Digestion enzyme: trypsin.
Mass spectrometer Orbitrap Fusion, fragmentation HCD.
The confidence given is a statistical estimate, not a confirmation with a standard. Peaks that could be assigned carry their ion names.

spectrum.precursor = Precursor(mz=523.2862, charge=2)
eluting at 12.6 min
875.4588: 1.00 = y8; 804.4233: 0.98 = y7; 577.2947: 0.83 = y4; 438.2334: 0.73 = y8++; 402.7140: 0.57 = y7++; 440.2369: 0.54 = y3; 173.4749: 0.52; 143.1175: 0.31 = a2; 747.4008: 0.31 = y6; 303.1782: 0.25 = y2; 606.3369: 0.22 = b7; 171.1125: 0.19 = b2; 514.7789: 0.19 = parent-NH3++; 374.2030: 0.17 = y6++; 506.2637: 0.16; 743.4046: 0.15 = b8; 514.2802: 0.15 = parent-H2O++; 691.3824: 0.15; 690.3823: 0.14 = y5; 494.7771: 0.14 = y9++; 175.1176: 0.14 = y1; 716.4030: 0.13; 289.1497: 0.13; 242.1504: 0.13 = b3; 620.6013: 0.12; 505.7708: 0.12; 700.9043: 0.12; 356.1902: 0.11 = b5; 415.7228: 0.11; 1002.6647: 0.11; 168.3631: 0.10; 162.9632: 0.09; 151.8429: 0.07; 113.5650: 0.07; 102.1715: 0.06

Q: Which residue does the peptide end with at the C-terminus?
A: Arginine (R)

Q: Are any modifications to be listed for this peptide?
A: No.

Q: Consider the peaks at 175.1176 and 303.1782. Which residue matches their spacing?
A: With a residue mass of 128.0586, glutamine (Q) matches the gap of 128.0606.

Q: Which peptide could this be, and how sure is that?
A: GLAGGLHHQR - 99%

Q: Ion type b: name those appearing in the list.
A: b2, b3, b5, b7 and b8.

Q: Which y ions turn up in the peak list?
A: y1, y2, y3, y4, y5, y6, y7, y8 and y9.

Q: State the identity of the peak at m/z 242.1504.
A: mz=242.1504; ion=b3; description=the first 3 residues (GLA), charge 1+